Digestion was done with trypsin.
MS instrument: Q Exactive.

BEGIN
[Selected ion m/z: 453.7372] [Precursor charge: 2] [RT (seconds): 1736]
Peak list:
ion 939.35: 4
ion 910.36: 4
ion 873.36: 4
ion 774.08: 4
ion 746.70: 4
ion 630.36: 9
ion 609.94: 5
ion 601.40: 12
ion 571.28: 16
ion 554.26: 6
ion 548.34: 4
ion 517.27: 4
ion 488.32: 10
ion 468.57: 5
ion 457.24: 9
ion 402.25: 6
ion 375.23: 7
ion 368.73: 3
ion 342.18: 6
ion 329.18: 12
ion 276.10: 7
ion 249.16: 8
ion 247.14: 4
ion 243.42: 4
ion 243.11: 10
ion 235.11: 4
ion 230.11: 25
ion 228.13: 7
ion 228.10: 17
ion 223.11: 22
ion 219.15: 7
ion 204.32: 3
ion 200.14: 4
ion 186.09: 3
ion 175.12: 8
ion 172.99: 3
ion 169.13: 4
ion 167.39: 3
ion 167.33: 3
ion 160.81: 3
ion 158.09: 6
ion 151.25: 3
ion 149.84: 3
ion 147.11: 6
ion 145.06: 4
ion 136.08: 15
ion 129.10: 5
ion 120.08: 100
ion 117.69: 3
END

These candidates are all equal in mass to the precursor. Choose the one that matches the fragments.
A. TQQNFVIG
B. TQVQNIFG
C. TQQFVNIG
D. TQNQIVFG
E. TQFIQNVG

TQVQNIFG (B).

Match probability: 95%
Annotated peaks:
- 120.08: Imm-F
- 200.14: QV-CO internal
- 223.11: y2
- 228.13: QV internal
- 230.11: b2
- 243.11: QN internal
- 329.18: b3
- 342.18: VQN internal
- 457.24: b4
- 554.26: b5-NH3
- 571.28: b5